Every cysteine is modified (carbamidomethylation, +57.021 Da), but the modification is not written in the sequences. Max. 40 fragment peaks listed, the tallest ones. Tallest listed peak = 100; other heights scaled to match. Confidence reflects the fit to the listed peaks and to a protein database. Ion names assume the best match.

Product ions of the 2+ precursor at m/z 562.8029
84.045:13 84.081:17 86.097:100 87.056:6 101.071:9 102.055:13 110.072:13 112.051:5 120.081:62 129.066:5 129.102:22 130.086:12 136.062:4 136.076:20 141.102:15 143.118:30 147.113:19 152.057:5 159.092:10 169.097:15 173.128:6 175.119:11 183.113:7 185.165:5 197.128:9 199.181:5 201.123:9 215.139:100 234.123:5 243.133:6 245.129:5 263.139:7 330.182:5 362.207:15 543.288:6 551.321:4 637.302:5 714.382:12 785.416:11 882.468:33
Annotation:
mz,ion
147.113,y1+ +K
551.321,y5+
714.382,y6+ +Y
785.416,y7+ +A
882.468,y8+ +P
243.133,b2+ +EI
129.102,y1-H2O+
130.086,y1-NH3+
102.055,a1+
215.139,a2+
141.102,internal-PA-CO
169.097,internal-PA
637.302,internal-PAYSAF
84.045,immonium E-H2O
84.081,immonium K-NH3
86.097,immonium L/I
120.081,immonium F
136.076,immonium Y
Leading candidate: EIPAYSAFVK
Assignment confidence: secure, 99%
Mods: none | Cleavages seen: 5 of 9 | Organism: Mus musculus | Order not fixed by the main ion series: E1-I2, S6-V9

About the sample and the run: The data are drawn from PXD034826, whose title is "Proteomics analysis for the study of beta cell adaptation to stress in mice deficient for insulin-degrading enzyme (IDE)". Biological source: Mus musculus. Sample conditions: strain: NOD; material: pancreatic islets. Digestion of the proteins employed trypsin. Run on timsTOF. Processing: isotope clusters collapsed and converted to charge 1; other peaks left as measured.